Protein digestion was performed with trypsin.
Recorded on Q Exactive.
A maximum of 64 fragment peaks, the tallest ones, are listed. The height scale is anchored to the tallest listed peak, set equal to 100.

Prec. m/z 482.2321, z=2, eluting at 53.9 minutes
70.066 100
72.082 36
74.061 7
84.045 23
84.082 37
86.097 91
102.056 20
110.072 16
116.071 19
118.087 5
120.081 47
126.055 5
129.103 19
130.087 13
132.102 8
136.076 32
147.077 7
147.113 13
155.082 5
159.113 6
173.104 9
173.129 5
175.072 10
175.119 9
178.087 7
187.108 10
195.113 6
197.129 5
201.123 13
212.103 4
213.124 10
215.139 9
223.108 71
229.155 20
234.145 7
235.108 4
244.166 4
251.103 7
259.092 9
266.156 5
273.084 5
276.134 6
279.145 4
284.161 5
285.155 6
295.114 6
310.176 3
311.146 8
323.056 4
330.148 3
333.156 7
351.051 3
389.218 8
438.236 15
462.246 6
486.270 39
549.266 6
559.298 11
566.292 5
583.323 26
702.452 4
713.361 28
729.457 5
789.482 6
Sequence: SYFQGFSK (0.80)
Observed mass: 962.450 Da
Ion assignments: y1 = 147.113, y2 = 234.145, y4 = 438.236, y5 = 566.292, y6 = 713.361, b2 = 251.103, y1-H2O = 129.103, y1-NH3 = 130.087, y5-NH3 = 549.266, a2 = 223.108, internal-FQG = 333.156, imm. Q-NH3 = 84.045, imm. K-NH3 = 84.082, imm. F = 120.081, imm. Y = 136.076